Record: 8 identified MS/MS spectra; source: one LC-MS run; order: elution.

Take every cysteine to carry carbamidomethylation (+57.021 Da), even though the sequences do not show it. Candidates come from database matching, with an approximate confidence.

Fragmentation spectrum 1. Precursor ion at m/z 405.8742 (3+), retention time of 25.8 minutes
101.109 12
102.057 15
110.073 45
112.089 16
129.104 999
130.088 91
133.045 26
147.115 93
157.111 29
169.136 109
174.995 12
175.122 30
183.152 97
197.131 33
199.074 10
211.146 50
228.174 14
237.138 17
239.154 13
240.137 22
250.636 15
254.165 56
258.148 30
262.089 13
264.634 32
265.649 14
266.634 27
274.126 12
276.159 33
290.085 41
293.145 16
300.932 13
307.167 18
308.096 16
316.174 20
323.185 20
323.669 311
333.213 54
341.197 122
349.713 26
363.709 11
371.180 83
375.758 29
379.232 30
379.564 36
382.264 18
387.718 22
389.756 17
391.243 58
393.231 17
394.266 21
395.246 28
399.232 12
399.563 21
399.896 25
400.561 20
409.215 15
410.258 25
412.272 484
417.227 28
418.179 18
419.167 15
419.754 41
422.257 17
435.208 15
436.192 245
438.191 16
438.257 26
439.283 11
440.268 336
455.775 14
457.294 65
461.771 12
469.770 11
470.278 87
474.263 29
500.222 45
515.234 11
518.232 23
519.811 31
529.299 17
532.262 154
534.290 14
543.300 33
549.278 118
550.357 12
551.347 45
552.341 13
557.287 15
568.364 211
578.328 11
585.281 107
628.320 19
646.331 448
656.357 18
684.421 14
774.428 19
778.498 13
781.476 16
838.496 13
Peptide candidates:
- RENQGVPMER [fairly confident, 90%]
PTMs: none; Formula: C48H82N18O17S; Neutral mass: 1214.601 Da
Ions assigned: imm(E) 102.057, imm(R-NH3) 112.089, y1-H2O 157.111, y1 175.122, b4++ 264.634, y4++ 266.634, b5++ 293.145, y5-H2O++ 307.167, y3-NH3 418.179, y3 435.208, y4-NH3 515.234, y4 532.262, a5 557.287, b5 585.281

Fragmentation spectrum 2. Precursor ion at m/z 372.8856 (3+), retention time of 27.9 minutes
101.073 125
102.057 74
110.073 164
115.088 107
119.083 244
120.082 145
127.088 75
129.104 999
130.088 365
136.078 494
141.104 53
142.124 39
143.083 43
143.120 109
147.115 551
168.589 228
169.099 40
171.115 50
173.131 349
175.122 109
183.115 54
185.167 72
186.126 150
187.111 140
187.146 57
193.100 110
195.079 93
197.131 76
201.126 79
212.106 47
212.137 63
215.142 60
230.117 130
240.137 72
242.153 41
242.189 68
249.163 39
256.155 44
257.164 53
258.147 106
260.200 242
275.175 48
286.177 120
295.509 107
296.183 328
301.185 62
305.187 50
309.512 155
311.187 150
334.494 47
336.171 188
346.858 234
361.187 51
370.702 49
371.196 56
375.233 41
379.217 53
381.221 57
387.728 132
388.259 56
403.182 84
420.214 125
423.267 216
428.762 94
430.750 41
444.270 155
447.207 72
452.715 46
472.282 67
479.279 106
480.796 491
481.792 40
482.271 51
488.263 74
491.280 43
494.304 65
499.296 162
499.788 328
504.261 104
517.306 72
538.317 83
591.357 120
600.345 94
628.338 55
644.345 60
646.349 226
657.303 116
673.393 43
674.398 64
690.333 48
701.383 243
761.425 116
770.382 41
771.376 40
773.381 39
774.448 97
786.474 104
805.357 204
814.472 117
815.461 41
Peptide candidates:
- TQLKEELQK [confident, 99%]
PTMs: none; Formula: C48H85N13O17; Neutral mass: 1115.635 Da
Ions assigned: imm(Q) 101.073, imm(E) 102.057, y1-H2O 129.104, y1-NH3 130.088, y1 147.115, b2-H2O 212.106, b2 230.117, y2-H2O 257.164, y2-NH3 258.147, y2 275.175, internal-ELQ 371.196, y6-NH3++ 379.217, y6++ 387.728, y3 388.259, y7++ 444.270, y4-H2O 499.296, y8-NH3++ 499.788, y4 517.306, b5 600.345, y5-H2O 628.338, y5 646.349, y6 774.448

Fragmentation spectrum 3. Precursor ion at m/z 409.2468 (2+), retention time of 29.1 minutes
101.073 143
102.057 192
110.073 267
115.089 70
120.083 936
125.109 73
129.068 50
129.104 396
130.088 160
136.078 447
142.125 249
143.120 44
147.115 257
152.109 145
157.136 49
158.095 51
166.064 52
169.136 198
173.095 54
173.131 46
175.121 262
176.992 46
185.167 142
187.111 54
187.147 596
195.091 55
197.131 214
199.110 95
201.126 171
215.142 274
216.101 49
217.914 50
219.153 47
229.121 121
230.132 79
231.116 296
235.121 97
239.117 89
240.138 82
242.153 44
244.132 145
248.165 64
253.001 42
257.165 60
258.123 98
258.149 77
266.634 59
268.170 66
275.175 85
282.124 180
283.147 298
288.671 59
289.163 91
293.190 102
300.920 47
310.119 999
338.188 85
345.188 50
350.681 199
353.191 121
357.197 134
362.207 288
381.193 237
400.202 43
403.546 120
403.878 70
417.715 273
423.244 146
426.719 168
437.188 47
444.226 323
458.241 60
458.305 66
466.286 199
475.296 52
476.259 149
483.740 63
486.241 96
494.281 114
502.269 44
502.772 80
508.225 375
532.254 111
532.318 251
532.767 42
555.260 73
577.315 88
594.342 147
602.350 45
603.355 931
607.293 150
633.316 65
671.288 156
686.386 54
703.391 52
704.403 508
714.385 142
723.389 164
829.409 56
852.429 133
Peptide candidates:
- LTAGLSQK [confident, 99%]
PTMs: none; Formula: C35H64N10O12; Neutral mass: 816.479 Da
Ions assigned: imm(Q) 101.073, y1-H2O 129.104, y1-NH3 130.088, y1 147.115, a2 187.147, b2-H2O 197.131, b2 215.142, internal-AGL 242.153, y2-H2O 257.165, y2-NH3 258.149, b3-H2O 268.170, y2 275.175, y3 362.207, y4 475.296, y5 532.318, y6 603.355, y7-H2O 686.386, y7 704.403

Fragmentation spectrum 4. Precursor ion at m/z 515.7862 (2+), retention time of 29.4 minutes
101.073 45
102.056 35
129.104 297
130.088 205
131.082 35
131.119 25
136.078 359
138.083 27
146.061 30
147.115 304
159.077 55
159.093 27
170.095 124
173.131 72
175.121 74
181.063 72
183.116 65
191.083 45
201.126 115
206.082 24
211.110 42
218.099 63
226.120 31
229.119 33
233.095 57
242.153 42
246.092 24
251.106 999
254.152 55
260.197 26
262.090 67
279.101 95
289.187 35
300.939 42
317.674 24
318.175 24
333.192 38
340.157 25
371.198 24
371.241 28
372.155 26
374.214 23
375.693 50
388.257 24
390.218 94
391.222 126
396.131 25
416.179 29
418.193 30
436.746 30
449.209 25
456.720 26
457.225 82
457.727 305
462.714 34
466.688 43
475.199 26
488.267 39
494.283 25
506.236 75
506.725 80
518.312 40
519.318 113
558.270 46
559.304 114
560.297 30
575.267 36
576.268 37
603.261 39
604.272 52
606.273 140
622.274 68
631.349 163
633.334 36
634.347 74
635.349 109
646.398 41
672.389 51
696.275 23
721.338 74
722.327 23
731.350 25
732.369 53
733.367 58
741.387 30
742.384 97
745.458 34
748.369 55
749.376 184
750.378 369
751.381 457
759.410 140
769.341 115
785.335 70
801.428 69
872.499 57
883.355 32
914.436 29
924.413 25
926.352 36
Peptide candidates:
- ASLQNEQIK [confident, 99%]
PTMs: none; Formula: C43H75N13O16; Neutral mass: 1029.558 Da
Ions assigned: imm(Q) 101.073, imm(E) 102.056, y1-H2O 129.104, y1-NH3 130.088, a2 131.082, y1 147.115, b2 159.077, b3-H2O 254.152, y2 260.197, y6-H2O++ 371.198, y3 388.257, y7++ 436.746, y5 631.349, y6-H2O 741.387, y6-NH3 742.384, y6 759.410, y7 872.499

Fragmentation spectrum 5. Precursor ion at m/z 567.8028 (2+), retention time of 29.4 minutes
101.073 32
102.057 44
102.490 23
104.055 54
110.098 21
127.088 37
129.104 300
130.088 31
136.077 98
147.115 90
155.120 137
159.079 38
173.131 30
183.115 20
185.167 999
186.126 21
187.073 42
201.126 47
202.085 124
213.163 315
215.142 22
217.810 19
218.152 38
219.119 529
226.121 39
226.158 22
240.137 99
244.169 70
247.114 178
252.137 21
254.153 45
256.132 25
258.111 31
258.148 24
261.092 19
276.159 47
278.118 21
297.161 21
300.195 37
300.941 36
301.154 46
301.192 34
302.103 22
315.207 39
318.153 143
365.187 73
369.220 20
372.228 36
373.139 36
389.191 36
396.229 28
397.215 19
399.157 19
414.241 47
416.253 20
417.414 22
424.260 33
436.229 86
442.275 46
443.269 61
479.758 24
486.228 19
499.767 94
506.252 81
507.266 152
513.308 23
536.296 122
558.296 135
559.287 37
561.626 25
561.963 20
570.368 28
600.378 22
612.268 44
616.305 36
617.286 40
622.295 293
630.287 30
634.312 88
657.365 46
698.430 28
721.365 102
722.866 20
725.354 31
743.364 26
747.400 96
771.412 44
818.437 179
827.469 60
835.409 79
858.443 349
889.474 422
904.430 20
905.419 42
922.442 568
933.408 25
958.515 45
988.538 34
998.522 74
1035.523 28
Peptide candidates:
- VISNVDAAM[Oxidation]AK [confident, 99%]
PTMs: oxidation on M9; Formula: C47H83N13O17S; Neutral mass: 1133.591 Da
Ions assigned: imm(M) 104.055, y1-H2O 129.104, y1-NH3 130.088, y1 147.115, a2 185.167, y2-NH3 201.126, b2 213.163, y2 218.152, internal-DAA 258.111, b3 300.195, internal-SNV 301.154, y3-CH4SO 301.192, y3 365.187, y4-CH4SO 372.228, b4-H2O 396.229, b4-NH3 397.215, b4 414.241, y4 436.229, y5-CH4SO 443.269, y5 507.266, b5 513.308, y6-CH4SO 558.296, prec-NH3++ 559.287, y6 622.295, y7-CH4SO 657.365, y7 721.365, y8-CH4SO 771.412, y8 835.409, y9-CH4SO 858.443, y9-H2O 904.430, y9-NH3 905.419, y9 922.442, y10 1035.523
Likely also present: M[Oxidation]VAAIQTEEK (2+), giving b2 247.114, y2 276.159, b3 318.153, b4 389.191, y4 506.252, y5 634.312, y6 747.400, y7 818.437, y8 889.474, y9 988.538

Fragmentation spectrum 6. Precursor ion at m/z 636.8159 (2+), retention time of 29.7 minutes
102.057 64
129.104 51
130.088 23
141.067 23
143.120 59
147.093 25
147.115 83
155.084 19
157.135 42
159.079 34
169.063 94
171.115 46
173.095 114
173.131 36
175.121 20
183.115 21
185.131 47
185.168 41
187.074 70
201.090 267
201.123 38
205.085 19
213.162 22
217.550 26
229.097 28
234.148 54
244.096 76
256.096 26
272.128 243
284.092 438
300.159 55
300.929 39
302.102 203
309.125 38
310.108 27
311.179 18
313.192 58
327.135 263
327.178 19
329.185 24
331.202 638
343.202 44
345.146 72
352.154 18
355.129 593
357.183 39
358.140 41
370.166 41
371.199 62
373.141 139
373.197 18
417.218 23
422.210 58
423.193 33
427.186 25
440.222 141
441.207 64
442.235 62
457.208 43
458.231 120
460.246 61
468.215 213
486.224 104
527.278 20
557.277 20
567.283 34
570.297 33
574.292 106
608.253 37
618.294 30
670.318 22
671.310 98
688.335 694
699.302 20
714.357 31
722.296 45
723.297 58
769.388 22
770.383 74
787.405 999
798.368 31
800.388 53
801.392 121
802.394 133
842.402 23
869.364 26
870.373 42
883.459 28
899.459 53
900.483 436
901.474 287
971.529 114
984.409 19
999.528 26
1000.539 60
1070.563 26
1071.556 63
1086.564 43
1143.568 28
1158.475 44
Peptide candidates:
- EGDALVNNEPSK [confident, 99%]
PTMs: none; Formula: C52H85N15O22; Neutral mass: 1271.617 Da
Ions assigned: a1 102.057, y1-H2O 129.104, y1-NH3 130.088, y1 147.115, internal-AL-CO 157.135, a2 159.079, b2-H2O 169.063, internal-AL 185.131, internal-LV-CO 185.168, b2 187.074, internal-LV 213.162, internal-NN 229.097, y2 234.148, internal-NE 244.096, b3-H2O 284.092, internal-DAL 300.159, b3 302.102, y3-H2O 313.192, y3 331.202, a4 345.146, b4-H2O 355.129, internal-GDAL 357.183, internal-NNE 358.140, b4 373.141, y4-H2O 442.235, internal-VNNE 457.208, a5 458.231, y4 460.246, b5-H2O 468.215, b5 486.224, b6-H2O 567.283, y5 574.292, y6-H2O 670.318, y6-NH3 671.310, y6 688.335, y7-H2O 769.388, y7-NH3 770.383, y7 787.405, y8-NH3 883.459, y8 900.483, y9 971.529, y10 1086.564
Likely also present: AEAVVSSQTSYK (2+), giving b2 201.090, b3 272.128, b4 371.199, y7 800.388, y8 899.459

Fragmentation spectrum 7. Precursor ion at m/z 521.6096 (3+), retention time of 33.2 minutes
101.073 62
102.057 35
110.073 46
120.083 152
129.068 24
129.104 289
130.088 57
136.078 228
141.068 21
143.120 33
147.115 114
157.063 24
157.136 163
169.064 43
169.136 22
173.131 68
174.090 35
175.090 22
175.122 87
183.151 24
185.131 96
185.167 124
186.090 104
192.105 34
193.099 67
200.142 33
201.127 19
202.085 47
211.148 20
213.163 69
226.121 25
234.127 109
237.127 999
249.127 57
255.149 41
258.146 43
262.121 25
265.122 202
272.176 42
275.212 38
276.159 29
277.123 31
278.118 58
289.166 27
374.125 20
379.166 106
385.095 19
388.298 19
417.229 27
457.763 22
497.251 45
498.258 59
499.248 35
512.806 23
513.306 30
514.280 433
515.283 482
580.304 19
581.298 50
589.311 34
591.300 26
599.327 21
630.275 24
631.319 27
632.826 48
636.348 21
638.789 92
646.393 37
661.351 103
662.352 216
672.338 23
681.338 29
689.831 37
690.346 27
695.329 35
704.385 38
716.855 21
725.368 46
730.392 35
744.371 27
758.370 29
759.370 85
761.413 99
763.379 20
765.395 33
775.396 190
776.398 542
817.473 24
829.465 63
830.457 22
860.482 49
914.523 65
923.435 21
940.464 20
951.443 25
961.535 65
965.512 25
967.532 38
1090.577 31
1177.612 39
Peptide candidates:
- LANSSETVDEELKK [fairly confident, 90%]
PTMs: none; Formula: C65H111N17O27; Neutral mass: 1561.807 Da
Ions assigned: imm(E) 102.057, y1-H2O 129.104, y1-NH3 130.088, y1 147.115, a2 157.136, b2 185.131, y2 275.212, y3 388.298, y10-H2O++ 580.304, y10++ 589.311, y11++ 632.826, y12-NH3++ 681.338, y13-NH3++ 716.855, y13++ 725.368, y6 761.413, y7 860.482, y8 961.535, y9 1090.577, y10 1177.612
Likely also present: TYNFPQNR (2+), giving y1 175.122, b2 265.122, y2 289.166, b3 379.166, y3 417.229, y4 514.280, y5 661.351, y6 775.396

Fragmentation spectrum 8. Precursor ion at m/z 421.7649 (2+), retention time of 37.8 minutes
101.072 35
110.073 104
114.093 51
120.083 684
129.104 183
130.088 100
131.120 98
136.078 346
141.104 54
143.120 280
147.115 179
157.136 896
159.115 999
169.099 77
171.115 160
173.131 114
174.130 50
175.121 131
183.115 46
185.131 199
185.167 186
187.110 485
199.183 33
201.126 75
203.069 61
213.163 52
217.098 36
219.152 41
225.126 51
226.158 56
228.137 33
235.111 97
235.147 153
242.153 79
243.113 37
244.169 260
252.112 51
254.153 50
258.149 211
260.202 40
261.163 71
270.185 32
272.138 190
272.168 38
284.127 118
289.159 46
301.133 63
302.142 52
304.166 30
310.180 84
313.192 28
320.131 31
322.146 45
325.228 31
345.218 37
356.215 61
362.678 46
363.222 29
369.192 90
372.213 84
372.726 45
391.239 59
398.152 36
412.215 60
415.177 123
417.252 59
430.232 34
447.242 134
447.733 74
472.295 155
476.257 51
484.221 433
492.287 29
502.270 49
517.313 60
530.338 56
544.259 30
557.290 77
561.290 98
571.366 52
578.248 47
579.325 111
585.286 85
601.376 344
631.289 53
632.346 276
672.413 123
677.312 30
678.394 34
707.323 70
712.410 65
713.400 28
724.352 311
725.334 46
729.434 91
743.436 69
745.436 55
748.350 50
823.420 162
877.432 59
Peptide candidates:
- IQAILER [fairly confident, 90%]
PTMs: none; Formula: C37H67N11O11; Neutral mass: 841.515 Da
Ions assigned: imm(Q) 101.072, y1 175.121, b2-NH3 225.126, b2 242.153, y2 304.166, b3 313.192, y6-H2O++ 356.215, y3 417.252, y4 530.338, y5 601.376, y6-NH3 712.410, y6 729.434
Likely also present: RDPDFNQFPK (3+), giving y1 147.115, y2 244.169, b2 272.138, b3 369.192, y3 391.239, b4 484.221, b5 631.289

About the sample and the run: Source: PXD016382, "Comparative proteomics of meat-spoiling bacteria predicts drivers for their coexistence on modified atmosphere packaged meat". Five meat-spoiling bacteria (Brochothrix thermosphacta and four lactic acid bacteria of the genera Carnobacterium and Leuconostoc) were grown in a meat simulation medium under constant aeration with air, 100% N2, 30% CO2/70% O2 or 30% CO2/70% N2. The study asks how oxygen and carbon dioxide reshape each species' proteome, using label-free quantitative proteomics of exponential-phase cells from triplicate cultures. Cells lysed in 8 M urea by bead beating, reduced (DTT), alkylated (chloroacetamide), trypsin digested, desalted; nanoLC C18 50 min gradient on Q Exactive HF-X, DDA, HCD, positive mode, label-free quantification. Experimental condition: material: bacterial cells; medium: meat simulation medium; time: exponential growth phase. The peptides result from digestion with trypsin. MS/MS on Q Exactive HF-X, fragmentation by HCD.